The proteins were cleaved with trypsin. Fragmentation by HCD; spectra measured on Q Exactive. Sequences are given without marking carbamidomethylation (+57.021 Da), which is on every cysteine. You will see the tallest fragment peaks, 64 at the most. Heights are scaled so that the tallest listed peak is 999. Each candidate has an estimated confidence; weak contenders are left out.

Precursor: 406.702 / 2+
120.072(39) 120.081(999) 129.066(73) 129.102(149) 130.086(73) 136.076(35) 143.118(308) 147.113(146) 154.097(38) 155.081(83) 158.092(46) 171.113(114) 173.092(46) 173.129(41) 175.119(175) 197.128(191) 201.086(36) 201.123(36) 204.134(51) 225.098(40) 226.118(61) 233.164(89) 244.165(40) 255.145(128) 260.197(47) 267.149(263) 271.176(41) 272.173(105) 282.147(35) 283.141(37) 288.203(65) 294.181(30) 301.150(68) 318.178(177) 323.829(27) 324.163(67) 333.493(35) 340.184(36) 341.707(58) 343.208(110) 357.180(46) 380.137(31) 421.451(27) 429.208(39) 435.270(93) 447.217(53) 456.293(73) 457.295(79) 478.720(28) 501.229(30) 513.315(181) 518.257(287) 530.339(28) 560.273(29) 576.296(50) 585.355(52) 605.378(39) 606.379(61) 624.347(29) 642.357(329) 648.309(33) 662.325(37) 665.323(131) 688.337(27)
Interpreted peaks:
y1	147.11
y2	204.13
y3	318.18
y4	447.22
y5	518.26
y6	665.32
y1-H2O	129.10
y1-NH3	130.09
y3-NH3	301.15
y4-H2O	429.21
y5-NH3	501.23
y6-H2O++	324.16
a2	267.15
imm. F	120.08
Top hit: FFAENGK (0.99)
Elemental formula: C38H53N9O11; Theoretical neutral mass: 811.3865 Da; Intensity explained: 42%; Precursor neutral mass: 811.389 Da; Order taken from the database: none